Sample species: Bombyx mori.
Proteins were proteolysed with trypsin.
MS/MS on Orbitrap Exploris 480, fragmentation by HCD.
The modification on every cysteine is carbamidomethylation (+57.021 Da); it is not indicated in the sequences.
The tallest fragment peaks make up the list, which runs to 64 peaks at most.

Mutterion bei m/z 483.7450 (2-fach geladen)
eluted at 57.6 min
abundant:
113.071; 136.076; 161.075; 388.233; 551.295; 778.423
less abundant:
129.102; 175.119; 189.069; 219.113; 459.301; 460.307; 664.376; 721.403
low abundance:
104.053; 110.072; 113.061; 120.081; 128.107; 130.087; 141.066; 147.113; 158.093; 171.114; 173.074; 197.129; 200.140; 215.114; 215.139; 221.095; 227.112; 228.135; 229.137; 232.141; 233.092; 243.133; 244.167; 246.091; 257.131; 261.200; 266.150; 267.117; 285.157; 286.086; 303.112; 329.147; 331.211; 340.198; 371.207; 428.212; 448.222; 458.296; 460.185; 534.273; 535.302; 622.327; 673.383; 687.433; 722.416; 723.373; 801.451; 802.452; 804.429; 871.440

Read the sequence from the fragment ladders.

Neutral mass 965.475 Da (precursor m/z 483.7450, 2+).

y ladder, starting at 19.018 for water plus a proton, read from the C-terminus:
y1 175.119: +156.101 = R
y2 232.141: +57.022 = G
y3 331.211: +99.070 = V
y4 388.233: +57.022 = G
y5 551.295: +163.062 = Y
y6 664.376: +113.081 = L/I
y7 721.403: +57.027 = G
y8 778.423: +57.020 = G
From the last y ion to the whole peptide (MH+): 188.06 = possibly G + M, or S + T (order not shown)

Reading the b ions from the N-terminus, with a proton (1.007) as the start:
b2 189.069: +188.062 = possibly G + M, or S + T (order not shown)
b3 246.091: +57.022 = G
b4 303.112: +57.021 = G

Putting the steps together: <gap 188.062>GGLYGVGR. This is not a full sequence. L stands for leucine or isoleucine, which have the same mass.

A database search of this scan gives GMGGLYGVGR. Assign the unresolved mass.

- GM: calculated 188.062, observed 188.062
Its calculated mass is 965.475 Da, and the precursor gives 965.475.

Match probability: 0.99
Fragment assignments: imm M (104.053) | imm Y (136.076) | y1-NH3 (158.093) | a2 (161.075) | GL internal (171.114) | y1 (175.119) | b2 (189.069) | y2-NH3 (215.114) | YG internal (221.095) | GGL internal (228.135) | y2 (232.141) | b3 (246.091) | b4 (303.112) | y3 (331.211) | y4-NH3 (371.207) | y4 (388.233) | y5-NH3 (534.273) | y5 (551.295) | y6 (664.376) | y7 (721.403) | y8 (778.423)